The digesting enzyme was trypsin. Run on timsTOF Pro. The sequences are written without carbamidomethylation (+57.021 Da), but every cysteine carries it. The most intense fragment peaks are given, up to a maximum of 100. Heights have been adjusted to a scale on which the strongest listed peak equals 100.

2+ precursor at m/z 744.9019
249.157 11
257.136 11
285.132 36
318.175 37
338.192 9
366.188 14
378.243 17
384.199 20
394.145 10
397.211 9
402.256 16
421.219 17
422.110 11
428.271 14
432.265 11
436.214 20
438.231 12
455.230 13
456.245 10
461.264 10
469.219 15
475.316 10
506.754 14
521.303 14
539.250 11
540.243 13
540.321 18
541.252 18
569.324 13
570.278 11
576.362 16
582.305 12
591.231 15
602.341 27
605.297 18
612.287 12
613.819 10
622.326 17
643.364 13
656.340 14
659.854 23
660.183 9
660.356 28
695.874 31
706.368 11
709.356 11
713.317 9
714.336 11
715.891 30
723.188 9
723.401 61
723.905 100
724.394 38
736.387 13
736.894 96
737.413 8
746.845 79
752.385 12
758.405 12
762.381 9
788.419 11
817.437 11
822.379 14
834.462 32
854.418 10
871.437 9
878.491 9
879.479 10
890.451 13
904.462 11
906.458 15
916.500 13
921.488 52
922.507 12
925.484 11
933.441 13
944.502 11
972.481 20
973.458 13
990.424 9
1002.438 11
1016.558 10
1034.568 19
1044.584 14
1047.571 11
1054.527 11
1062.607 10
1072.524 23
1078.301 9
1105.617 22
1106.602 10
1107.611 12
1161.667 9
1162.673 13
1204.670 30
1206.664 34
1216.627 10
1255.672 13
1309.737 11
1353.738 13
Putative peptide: HFVALSTNTTK[Carbamyl]VK (prob. 80%); else HFVALSTNTTKVK[Carbamyl] (prob. 5%)
The fragments leave the site open.
Peak assignments (top candidate):
834.462: y7
921.488: y8
1034.568: y9
1105.617: y10
1204.670: y11
285.132: b2
384.199: b3
455.230: b4
1072.524: b10
622.326: b11^2
602.341: y5-NH3
817.437: y7-NH3
904.462: y8-NH3
1016.558: y9-H2O
366.188: b3-H2O
1054.527: b10-H2O
613.819: b11-NH3^2
257.136: a2
736.387: p-NH3^2
318.175: internal-FVA